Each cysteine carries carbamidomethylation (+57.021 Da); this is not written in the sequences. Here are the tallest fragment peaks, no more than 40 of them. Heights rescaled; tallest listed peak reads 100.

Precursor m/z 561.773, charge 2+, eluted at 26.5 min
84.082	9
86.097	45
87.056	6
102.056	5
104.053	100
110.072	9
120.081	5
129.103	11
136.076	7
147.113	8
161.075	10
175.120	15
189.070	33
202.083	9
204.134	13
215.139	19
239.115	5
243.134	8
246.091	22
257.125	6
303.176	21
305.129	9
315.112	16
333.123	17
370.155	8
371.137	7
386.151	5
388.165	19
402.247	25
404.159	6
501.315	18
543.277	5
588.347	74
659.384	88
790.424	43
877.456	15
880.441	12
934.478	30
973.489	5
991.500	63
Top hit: MGGSMASVVGAR (confidence 0.99)
Chemical formula: C44H79N15O15S2
Theoretical neutral mass: 1121.5321 Da
Cleavages seen: 10 of 11
Organism: Photorhabdus laumondii
Order taken from the database: G10-A11
Labelled peaks: 104.05 is imm(M); 659.38 is y7; 588.35 is y6; 991.50 is y11; 790.42 is y8; 189.07 is b2; 934.48 is y10; 402.25 is y4; 246.09 is b3; 303.18 is y3; 501.32 is y5; 333.12 is b4; 315.11 is b4-H2O; 877.46 is y9; 175.12 is y1; 161.08 is a2; 202.08 is int GGS; 305.13 is a4; 973.49 is y11-H2O

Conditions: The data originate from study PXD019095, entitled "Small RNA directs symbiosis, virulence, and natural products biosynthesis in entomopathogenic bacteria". Sample: Photorhabdus laumondii. Enzyme: trypsin. The mass spectrometer used for acquisition was Q Exactive.